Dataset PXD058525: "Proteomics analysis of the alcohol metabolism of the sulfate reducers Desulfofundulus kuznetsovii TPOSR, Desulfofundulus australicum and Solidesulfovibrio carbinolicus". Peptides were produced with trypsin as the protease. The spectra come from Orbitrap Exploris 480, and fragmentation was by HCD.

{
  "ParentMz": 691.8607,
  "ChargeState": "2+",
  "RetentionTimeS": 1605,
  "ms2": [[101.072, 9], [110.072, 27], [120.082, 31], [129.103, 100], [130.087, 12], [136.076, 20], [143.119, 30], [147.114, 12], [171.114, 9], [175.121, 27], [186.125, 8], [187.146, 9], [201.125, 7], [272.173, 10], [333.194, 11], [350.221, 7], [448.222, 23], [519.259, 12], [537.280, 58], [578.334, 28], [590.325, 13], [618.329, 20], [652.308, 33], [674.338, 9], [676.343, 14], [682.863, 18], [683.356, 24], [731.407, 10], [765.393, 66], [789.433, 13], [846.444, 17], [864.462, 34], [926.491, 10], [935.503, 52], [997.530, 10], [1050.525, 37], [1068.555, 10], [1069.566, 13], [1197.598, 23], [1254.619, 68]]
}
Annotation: 175.12 y1, 537.28 y4, 652.31 y5, 765.39 y6, 864.46 y7, 935.50 y8, 1050.53 y9, 1197.60 y10, 1254.62 y11, 186.13 b2, 333.19 b3, 448.22 b4, 519.26 b5, 618.33 b6, 731.41 b7, 846.44 b8, 143.12 internal AV-CO, 171.11 internal AV, 101.07 imm. Q, 120.08 imm. F, 136.08 imm. Y
Likeliest peptide: KGFDAVIDAYQR, probability 99%
Modifications: none; Formula: C62H95N17O19; Error: +5.7 ppm; Share of listed intensity explained: 63%; Cleavages seen: 9 of 11; Source protein: Methyl-accepting chemotaxis protein (C3Y92_13485, A0A4P6HPY8); Neutral mass: 1381.707 Da